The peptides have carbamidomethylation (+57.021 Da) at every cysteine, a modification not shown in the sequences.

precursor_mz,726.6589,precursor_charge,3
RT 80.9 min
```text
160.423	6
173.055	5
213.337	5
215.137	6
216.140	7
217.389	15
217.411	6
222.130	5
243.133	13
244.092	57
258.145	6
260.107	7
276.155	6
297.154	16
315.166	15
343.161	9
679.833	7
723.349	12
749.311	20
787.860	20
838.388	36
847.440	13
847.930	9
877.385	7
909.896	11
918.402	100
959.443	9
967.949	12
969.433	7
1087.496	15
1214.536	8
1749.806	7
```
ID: GDAVCTESGWRPLPSCEEK
Conf.: secure, 99%
Formula: C90H140N26O33S2
Monoisotopic mass: 2176.9518 Da
Intensity explained: 70%
Species: Homo sapiens
Stretches of unproven order: G1-D2, G9-R11, P12-L13, P14-E17, E18-K19
Peak identities: y15(2+) (918.402), b3 (244.092), y14(2+) (838.388), y6 (749.311), y13(2+) (787.860), a4 (315.166), y12(2+) (723.349), y16(2+) (967.949), y15-NH3(2+) (909.896), y8 (959.443), b4 (343.161), y11(2+) (679.833), int. VC (260.107), y2-H2O (258.145), y2 (276.155), b2 (173.055)

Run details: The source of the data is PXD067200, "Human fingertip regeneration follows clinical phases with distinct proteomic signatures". Organism(s): Homo sapiens. Human fingertip amputations were treated with a silicone finger cap with a reservoir from which wound fluid was collected at regular intervals during regeneration. Wound fluid proteomes were profiled by gel-based LC-MS/MS to characterize four clinically defined regeneration phases (coagulation, hypergranulation, proliferation, epithelialization). Each wound fluid sample was separated on a gel and cut into several regions that were measured separately. Recorded for this sample: material: wound fluid; clinical group: fingertip amputation wound; treatment: silicone finger cap. Enzyme: trypsin. Instrument | Q Exactive HF.